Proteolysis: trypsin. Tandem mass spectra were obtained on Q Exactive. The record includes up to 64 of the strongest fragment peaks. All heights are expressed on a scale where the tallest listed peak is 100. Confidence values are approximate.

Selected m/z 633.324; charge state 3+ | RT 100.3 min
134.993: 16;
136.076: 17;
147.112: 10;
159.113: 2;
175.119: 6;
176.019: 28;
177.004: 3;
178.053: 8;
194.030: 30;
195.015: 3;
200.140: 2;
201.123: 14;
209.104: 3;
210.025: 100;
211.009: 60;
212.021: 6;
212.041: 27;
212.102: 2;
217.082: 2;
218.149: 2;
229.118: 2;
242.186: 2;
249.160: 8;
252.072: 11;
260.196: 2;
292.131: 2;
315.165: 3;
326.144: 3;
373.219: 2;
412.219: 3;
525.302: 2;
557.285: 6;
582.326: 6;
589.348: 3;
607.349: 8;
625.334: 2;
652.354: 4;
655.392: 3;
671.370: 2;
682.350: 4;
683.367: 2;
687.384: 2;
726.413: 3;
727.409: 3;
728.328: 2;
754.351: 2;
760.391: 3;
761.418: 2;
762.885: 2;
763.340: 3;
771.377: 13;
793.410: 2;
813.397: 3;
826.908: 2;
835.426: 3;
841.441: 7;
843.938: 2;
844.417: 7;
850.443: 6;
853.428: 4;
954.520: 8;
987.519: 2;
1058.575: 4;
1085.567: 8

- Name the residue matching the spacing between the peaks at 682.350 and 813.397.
  They sit 131.047 apart, and that matches methionine (M) (residue mass 131.040).

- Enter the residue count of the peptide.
  A total of 16 residues.

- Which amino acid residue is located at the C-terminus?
  Lysine [K].

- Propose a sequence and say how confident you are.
  DIKPNNMMLDHESIIK (99%)

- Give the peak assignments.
  147.112 → y1+
201.123 → a2+
229.118 → b2+
242.186 → y2-H2O+
260.196 → y2+
412.219 → y7-H2O++
557.285 → y14+++
589.348 → y5+
682.350 → b6+
726.413 → y6+
763.340 → b13++
771.377 → y13++
813.397 → b7+
826.908 → y14-NH3++
835.426 → y14++
841.441 → y7+
954.520 → y8+
1085.567 → y9+